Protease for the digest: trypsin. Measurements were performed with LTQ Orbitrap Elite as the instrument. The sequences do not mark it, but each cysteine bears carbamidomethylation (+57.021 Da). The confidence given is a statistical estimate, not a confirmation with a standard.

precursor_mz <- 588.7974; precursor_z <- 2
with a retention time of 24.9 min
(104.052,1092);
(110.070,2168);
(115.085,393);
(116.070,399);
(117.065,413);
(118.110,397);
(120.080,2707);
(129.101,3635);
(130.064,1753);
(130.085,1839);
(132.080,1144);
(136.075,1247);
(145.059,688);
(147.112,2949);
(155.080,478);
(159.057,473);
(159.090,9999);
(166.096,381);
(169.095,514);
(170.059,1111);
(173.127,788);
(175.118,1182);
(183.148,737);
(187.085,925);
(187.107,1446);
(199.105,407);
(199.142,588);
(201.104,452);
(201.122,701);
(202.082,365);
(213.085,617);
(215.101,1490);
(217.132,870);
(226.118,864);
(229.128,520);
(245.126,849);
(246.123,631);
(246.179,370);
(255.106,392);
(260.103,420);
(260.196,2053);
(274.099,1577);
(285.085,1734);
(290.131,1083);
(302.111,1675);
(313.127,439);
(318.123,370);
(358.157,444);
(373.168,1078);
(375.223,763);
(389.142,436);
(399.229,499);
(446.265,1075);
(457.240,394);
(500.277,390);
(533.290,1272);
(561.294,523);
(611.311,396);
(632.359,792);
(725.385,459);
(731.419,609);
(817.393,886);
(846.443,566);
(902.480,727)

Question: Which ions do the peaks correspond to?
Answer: 147.11 y1 +K, 260.20 y2 +L, 375.22 y3 +D, 446.27 y4 +A, 533.29 y5 +S, 632.36 y6 +V, 731.42 y7 +V, 846.44 y8 +D, 145.06 b2 +GS, 129.10 y1-H2O, 130.09 y1-NH3, 313.13 b3-H2O, 117.07 a2, 274.10 SAD internal, 373.17 VSAD internal, 389.14 SWD internal, 159.09 imm. W

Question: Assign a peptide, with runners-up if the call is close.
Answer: GSWDVVSADLK (99%)

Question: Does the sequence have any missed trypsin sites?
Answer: No missed cleavages.